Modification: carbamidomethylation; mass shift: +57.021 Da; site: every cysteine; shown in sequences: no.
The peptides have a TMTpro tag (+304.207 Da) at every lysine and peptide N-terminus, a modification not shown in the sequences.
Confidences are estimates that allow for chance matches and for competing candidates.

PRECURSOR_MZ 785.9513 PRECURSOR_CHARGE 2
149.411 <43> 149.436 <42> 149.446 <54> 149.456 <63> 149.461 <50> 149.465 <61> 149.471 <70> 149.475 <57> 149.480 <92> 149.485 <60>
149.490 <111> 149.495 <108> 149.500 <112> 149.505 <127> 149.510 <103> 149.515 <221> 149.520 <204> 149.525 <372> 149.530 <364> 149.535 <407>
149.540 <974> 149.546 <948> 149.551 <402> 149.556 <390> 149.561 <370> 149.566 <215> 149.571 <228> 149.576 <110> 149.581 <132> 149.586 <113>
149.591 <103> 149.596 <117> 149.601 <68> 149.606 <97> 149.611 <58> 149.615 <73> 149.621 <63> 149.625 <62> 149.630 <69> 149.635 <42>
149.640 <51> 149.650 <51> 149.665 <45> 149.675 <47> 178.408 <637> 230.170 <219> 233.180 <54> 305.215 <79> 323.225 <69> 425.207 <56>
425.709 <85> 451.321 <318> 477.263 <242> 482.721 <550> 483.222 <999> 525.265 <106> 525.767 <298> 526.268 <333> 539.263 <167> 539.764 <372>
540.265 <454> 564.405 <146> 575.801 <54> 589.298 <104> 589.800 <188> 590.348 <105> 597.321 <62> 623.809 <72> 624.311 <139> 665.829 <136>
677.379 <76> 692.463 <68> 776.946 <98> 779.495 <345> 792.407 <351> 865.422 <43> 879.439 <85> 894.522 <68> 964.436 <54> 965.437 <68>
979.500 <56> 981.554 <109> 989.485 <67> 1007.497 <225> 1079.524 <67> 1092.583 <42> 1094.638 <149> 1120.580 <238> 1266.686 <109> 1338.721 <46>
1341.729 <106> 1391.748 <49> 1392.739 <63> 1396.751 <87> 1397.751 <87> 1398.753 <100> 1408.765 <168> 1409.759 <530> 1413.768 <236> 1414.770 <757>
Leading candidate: GDLSDSQLK
Posterior probability: 0.90
Elemental formula: C55[13C]14H117N13[15N]4O23; Precursor mass error: +1.3 ppm; Explained intensity: 16%; Backbone bonds with an ion: 7 of 8; Organism: Homo sapiens; Cleavage: one end was not made by the enzyme
What each peak is:
305.215: tag ion
451.321: y1
477.263: b2
564.405: y2
590.348: b3
677.379: b4
692.463: y3
776.946: p-H2O^2+
779.495: y4
792.407: b5
879.439: b6
894.522: y5
979.500: a7
981.554: y6
989.485: b7-H2O
1007.497: b7
1092.583: a8
1094.638: y7
1120.580: b8

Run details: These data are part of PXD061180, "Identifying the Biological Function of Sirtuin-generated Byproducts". The sample comes from Homo sapiens. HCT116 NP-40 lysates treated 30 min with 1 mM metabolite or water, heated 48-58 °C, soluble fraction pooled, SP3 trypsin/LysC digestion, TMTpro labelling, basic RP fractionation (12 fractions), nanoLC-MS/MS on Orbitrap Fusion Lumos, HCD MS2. The sample: strain: HCT116; material: cell lysate; extract: soluble fraction after 48-58 °C heat gradient; multiplexed treatments: water control, O-acetyl-ADP-ribose, ADP-ribose, nicotinamide, NAD, AMP (1 mM each). Cleavage enzyme: trypsin. Spectra from Orbitrap Fusion Lumos, fragmentation method HCD.